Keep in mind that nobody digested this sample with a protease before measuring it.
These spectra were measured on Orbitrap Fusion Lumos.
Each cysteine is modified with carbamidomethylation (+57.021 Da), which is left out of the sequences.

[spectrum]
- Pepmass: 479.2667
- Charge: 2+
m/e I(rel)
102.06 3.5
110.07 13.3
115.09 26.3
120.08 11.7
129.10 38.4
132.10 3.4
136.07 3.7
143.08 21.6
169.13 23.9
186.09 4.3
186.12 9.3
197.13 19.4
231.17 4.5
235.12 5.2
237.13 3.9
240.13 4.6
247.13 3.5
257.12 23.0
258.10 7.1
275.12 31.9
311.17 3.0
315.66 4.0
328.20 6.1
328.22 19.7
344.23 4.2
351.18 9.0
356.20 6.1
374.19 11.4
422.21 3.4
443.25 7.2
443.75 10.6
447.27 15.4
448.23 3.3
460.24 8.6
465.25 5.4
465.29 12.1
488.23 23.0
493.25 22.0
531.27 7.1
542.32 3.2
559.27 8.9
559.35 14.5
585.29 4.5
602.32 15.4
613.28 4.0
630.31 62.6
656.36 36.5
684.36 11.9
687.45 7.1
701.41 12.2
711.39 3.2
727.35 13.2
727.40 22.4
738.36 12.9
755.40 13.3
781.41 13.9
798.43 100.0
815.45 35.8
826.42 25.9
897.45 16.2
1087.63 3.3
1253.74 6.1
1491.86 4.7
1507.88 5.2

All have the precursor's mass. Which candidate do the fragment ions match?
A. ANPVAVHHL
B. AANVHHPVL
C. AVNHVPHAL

B fits best.

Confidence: 99%
Peak annotations:
- y1, 132.10
- y2, 231.17
- y3, 328.22
- y6, 701.41
- y7, 815.45
- y8^2, 443.75
- b2, 143.08
- b3, 257.12
- b4, 356.20
- b5, 493.25
- b5^2, 247.13
- b6, 630.31
- b6^2, 315.66
- y4-H2O, 447.27
- y7-NH3, 798.43
- b6-NH3, 613.28
- a2, 115.09
- a4, 328.20
- a5, 465.25
- a6, 602.32
- int PV-CO, 169.13
- int AN, 186.09
- int PV, 197.13
- int HP, 235.12
- int VH, 237.13
- int HH, 275.12
- int NVH, 351.18
- int VHH, 374.19
- int ANVH, 422.21
- int NVHH, 488.23
- Imm-H, 110.07